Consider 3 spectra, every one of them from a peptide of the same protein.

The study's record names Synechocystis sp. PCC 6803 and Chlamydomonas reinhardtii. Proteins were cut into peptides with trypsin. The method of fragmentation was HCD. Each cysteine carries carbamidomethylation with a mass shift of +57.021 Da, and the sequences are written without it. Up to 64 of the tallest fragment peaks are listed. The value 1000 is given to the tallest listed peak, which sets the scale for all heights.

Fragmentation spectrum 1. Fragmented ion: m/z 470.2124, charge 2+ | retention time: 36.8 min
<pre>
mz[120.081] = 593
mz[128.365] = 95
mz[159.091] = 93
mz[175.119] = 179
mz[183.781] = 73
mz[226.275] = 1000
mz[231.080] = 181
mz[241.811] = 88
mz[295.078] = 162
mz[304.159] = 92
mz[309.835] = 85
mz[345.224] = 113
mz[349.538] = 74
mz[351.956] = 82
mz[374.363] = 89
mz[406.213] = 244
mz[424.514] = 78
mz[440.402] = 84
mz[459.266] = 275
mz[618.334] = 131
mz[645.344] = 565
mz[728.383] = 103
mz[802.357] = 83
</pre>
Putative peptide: M[Oxidation]M[Oxidation]WNAVR (near certain, 99%)
Fragment assignments: 645.344 = y(5) | 459.266 = y(4) | 231.080 = b(2)-CH4SO | 175.119 = y(1) | 295.078 = b(2) | 345.224 = y(3) | 728.383 = y(6)-CH4SO | 159.091 = imm W

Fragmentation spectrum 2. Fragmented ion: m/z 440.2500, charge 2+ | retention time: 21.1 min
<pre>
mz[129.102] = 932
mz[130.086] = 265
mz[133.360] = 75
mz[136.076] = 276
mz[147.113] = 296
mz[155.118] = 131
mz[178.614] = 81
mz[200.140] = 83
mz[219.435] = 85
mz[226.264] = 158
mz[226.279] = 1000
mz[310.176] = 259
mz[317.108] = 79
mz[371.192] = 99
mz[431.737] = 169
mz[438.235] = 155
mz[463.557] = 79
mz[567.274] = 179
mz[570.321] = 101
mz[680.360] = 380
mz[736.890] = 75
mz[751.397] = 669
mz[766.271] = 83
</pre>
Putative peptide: KAIEGAYK (near certain, 99%)
Fragment assignments: 129.102 = y(1)-H2O | 751.397 = y(7) | 680.360 = y(6) | 147.113 = y(1) | 136.076 = imm Y | 130.086 = y(1)-NH3 | 310.176 = y(2) | 567.274 = y(5) | 431.737 = precursor-NH3 2+ | 438.235 = y(4) | 570.321 = b(6) | 371.192 = internal AIEG | 200.140 = b(2)

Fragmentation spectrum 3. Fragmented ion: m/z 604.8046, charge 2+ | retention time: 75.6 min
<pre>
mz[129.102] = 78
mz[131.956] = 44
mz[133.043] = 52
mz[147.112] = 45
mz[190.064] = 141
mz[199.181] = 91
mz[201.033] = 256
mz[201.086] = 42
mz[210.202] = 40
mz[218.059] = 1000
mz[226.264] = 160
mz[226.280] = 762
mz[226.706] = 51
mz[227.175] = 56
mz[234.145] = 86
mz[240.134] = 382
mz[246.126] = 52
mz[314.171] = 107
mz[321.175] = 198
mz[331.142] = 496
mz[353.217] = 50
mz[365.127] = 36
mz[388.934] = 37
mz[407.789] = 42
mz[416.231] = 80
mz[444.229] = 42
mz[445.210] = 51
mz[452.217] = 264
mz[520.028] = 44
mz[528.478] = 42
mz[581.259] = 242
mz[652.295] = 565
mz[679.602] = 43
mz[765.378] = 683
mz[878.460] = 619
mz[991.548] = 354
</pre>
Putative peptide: GCLLLAEMSSK (near certain, 99%)
Fragment assignments: 218.059 = b(2) | 765.378 = y(7) | 878.460 = y(8) | 652.295 = y(6) | 331.142 = b(3) | 991.548 = y(9) | 452.217 = y(4) | 581.259 = y(5) | 321.175 = y(3) | 190.064 = a(2) | 314.171 = internal LAE | 199.181 = internal LL-CO | 234.145 = y(2) | 416.231 = a(4) | 129.102 = y(1)-H2O | 227.175 = internal LL | 133.043 = imm C(cam) | 445.210 = internal LAEM | 147.112 = y(1) | 201.086 = internal AE | 444.229 = b(4)

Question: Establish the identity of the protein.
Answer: Uridine 5'-monophosphate synthase (CHLRE_01g048950v5, A0A2K3E7W9, Chlamydomonas reinhardtii).

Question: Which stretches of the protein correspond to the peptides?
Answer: MMWNAVR (86-92), KAIEGAYK (135-142), GCLLLAEMSSK (395-405).

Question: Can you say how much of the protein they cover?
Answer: Sequence coverage is 5% (26 of 514 residues).